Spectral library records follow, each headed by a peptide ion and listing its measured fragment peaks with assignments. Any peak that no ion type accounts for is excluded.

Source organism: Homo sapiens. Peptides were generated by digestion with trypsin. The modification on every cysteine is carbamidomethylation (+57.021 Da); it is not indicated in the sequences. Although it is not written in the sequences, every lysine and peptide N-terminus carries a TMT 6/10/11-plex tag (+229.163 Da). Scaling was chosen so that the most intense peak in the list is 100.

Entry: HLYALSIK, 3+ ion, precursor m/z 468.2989
110.072; 12% imm(H)
136.076; 100% imm(Y)
173.128; 15% internal LS-CO
201.122; 9% internal LS
230.170; 45% intact tag
367.229; 93% b1
376.276; 73% y1
480.310; 69% b2
489.360; 36% y2
576.394; 53% y3
643.376; 34% b3
714.415; 30% b4
Conf.: high

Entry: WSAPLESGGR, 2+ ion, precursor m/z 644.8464
102.055; 4% imm(E)
112.087; 11% imm(R-NH3)
158.092; 14% y1-NH3
175.119; 20% y1
183.149; 5% internal PL-CO
211.144; 5% internal PL
215.114; 5% y2-NH3
230.170; 100% intact tag
272.136; 7% y3-NH3
340.188; 13% internal PLE
359.167; 5% y4-NH3
376.195; 26% y4
388.253; 14% a1
416.252; 11% b1
475.285; 3% a2
503.281; 29% b2
505.234; 4% y5
546.328; 4% a3
556.310; 4% b3-H2O
574.318; 31% b3
715.368; 12% y7
784.458; 17% b5
786.413; 6% y8
873.440; 26% y9
913.499; 4% b6
Conf.: high

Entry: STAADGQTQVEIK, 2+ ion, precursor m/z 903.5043
230.171; 100% intact tag
376.276; 73% y1
418.250; 19% b2
489.289; 17% b3
489.359; 47% y2
560.318; 12% b4
618.401; 25% y3
675.350; 88% b5
717.475; 16% y4
845.534; 17% y5
1089.523; 18% b9
1317.651; 25% b11
Conf.: high

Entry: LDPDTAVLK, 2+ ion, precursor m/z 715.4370
213.087; 7% internal DP
230.170; 57% intact tag
315.259; 6% a1
343.255; 15% b1
376.277; 38% y1
458.281; 100% b2
489.359; 22% y2
588.426; 6% y3
670.360; 18% b4
760.512; 9% y5
842.441; 8% b6
941.507; 4% b7
972.596; 43% y7
1054.586; 4% b8
Conf.: high

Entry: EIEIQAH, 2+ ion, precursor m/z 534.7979
101.072; 9% imm(Q)
102.055; 2% imm(E)
110.072; 82% imm(H)
156.077; 100% y1
209.103; 9% y2-H2O
227.114; 17% y2
230.170; 21% intact tag
331.219; 7% a1
337.163; 1% y3-H2O
338.146; 2% y3-NH3
359.213; 25% b1
444.302; 6% a2
472.296; 22% b2
573.345; 13% a3
601.340; 91% b3
686.430; 9% a4
714.425; 33% b4
814.488; 6% a5
842.483; 18% b5
Conf.: high

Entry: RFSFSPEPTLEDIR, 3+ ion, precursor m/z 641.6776
112.087; 2% imm(R-NH3)
120.081; 13% imm(F)
158.093; 6% y1-NH3
171.112; 3% internal PT-CO
175.119; 29% y1
181.097; 3% internal PT-H2O
199.108; 13% internal PT
215.139; 2% internal TL
227.102; 3% internal PE
230.171; 3% intact tag
271.177; 6% y2-NH3
288.203; 100% y2
386.272; 2% b1
403.229; 3% y3
516.311; 2% b2-NH3
532.272; 2% y4
540.789; 2% b7++
556.258; 4% internal PTLED
589.310; 3% b8++
603.344; 8% b3-NH3
645.355; 3% y5
746.403; 9% y6
750.417; 8% b4-NH3
836.461; 3% b5-H2O
837.449; 8% b5-NH3
843.458; 29% y7
854.473; 3% b5
1052.574; 15% a7
1069.543; 3% y9
1080.569; 8% b7
Conf.: high